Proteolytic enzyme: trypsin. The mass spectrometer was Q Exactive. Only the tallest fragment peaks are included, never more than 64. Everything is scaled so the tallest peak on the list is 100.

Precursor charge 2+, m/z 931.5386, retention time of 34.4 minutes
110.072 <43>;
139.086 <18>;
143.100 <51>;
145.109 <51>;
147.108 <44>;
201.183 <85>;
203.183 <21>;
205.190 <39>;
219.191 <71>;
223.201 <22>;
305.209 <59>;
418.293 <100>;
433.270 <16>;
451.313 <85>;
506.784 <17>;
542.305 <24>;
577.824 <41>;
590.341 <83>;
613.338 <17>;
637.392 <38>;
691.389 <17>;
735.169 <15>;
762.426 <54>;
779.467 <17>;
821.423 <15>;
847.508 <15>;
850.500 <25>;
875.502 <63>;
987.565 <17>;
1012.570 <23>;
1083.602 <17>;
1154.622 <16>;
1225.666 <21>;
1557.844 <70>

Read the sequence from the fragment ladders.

Precursor record: m/z 931.5386 | charge 2+ | neutral mass 1861.063 Da.

y fragments, read from the C-terminus, starting with one water and one proton (19.018):
y1 451.313: +432.295 = K(+304.21)
y2 637.392: +186.079 = W
y4 779.467: +142.075 = tentatively A + A
y5 850.500: +71.033 = A
y6 987.565: +137.065 = H
From the last y ion to the intact peptide (MH+): 874.50 = a stretch of undetermined residues

b ions, from the N-terminus, starting at a proton (1.007):
b1 418.293: +417.286 = L/I with the terminal +304.21
b3 590.341: +172.048 = a gap (could be D + G, in either order)
b4 691.389: +101.048 = T
b5 762.426: +71.037 = A
b6 875.502: +113.076 = L/I
b7 1012.570: +137.068 = H
b8 1083.602: +71.032 = A
b9 1154.622: +71.020 = A
b10 1225.666: +71.044 = A
Final b -> MH+ less water: 618.39 = a gap (could be K(+304.21) + W, in either order)

What the steps support is [+304.2054]-L(172.048 Da)TALHAAAWK[+304.2054]; they leave the rest open. Leu and Ile weigh the same, so both are written L.

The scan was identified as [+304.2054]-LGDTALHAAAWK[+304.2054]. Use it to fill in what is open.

172.048 = GD (calculated 172.048)
The whole peptide comes to 1861.067 Da, against 1861.063 measured.

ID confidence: 99%
Identified fragments: {"110.072": "imm H", "305.209": "whole tag", "418.293": "b(1)", "451.313": "y(1)", "506.784": "b(7)²⁺", "542.305": "b(8)²⁺", "577.824": "b(9)²⁺", "590.341": "b(3)", "613.338": "b(10)²⁺", "637.392": "y(2)", "691.389": "b(4)", "762.426": "b(5)", "779.467": "y(4)", "847.508": "a(6)", "850.500": "y(5)", "875.502": "b(6)", "987.565": "y(6)", "1012.570": "b(7)", "1083.602": "b(8)", "1154.622": "b(9)", "1225.666": "b(10)"}